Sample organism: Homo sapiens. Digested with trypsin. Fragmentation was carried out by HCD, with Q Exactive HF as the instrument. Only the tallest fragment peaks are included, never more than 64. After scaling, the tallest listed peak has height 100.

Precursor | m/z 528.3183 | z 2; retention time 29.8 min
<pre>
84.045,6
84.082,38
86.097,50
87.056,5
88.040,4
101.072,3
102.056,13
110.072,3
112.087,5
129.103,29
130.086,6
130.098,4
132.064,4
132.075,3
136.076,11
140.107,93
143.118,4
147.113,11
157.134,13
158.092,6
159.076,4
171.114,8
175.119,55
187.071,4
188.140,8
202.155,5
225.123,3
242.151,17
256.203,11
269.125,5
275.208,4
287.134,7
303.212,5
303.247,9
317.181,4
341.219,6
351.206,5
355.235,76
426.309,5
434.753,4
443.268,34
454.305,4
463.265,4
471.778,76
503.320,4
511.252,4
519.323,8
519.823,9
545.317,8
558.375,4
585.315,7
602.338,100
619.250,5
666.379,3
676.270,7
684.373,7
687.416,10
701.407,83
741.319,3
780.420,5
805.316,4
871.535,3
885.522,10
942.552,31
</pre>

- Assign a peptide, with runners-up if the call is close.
  IGK[Propionyl]VGNQKR (0.90)

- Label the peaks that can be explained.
  84.05 imm(Q-NH3), 84.08 imm(K-NH3), 86.10 imm(L/I), 87.06 imm(N), 101.07 imm(Q), 112.09 imm(R-NH3), 143.12 a2, 158.09 y1-NH3, 171.11 b2, 175.12 y1, 242.15 int GK[Propionyl], 303.21 y2, 341.22 int GK[Propionyl]V, 351.21 y6++, 355.24 b3, 426.31 a4, 434.75 y7-NH3++, 443.27 y7++, 454.31 b4, 463.27 y8-NH3++, 471.78 y8++, 545.32 y4, 585.32 y5-NH3, 602.34 y5, 701.41 y6, 885.52 y7, 942.55 y8

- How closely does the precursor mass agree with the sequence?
  m/z calculated: 528.3196. Resulting error: -2.5 ppm.

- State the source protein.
  26S proteasome non-ATPase regulatory subunit 7 (PSMD7, P51665), residues 26 to 34.

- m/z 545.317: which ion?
  The m/z 545.317 peak is y4, meaning the last 4 residues (NQKR), charge 1+.